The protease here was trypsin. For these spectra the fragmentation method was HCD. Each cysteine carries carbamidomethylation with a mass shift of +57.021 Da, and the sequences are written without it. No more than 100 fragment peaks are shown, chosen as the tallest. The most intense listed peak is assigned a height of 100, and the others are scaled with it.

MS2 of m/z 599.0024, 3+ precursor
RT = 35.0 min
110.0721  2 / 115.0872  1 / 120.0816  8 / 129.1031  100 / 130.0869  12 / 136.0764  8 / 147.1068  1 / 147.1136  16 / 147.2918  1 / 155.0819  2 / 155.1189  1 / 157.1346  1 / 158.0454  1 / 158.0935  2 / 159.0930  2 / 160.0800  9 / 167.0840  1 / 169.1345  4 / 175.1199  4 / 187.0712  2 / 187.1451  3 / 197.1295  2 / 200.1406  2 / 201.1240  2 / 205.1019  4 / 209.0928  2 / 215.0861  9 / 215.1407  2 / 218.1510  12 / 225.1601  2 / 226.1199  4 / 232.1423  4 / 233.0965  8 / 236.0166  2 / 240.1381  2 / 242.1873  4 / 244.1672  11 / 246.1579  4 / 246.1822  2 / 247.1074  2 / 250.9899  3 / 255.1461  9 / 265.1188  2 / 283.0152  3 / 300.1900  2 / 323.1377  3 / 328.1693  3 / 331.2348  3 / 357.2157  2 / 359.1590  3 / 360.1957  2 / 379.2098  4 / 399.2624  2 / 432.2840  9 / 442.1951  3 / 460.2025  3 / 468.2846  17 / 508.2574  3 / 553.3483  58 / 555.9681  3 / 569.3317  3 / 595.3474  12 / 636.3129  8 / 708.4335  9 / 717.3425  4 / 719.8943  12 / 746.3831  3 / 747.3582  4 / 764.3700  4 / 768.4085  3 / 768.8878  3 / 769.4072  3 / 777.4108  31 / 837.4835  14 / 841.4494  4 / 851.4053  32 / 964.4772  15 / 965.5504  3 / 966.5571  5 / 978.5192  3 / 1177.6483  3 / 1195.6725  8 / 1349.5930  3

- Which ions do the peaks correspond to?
  147.1136 -> y1; 218.1510 -> y2; 331.2348 -> y3; 432.2840 -> y4; 595.3474 -> y5; 708.4335 -> y6; 837.4835 -> y7; 1195.6725 -> y10; 719.8943 -> y12++; 777.4108 -> y13++; 841.4494 -> y14++; 242.1873 -> b2; 357.2157 -> b3; 129.1031 -> y1-H2O; 130.0869 -> y1-NH3; 200.1406 -> y2-H2O; 201.1240 -> y2-NH3; 1177.6483 -> y10-H2O; 768.4085 -> y13-H2O++; 225.1601 -> b2-NH3; 359.1590 -> internal-KN(deam)D; 460.2025 -> internal-N(deam)DKT; 136.0764 -> Imm-Y

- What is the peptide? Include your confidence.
  IKN(deam)DKTEKEIYTLAK
Estimated confidence: confident, 99%

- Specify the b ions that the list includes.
  b2 and b3.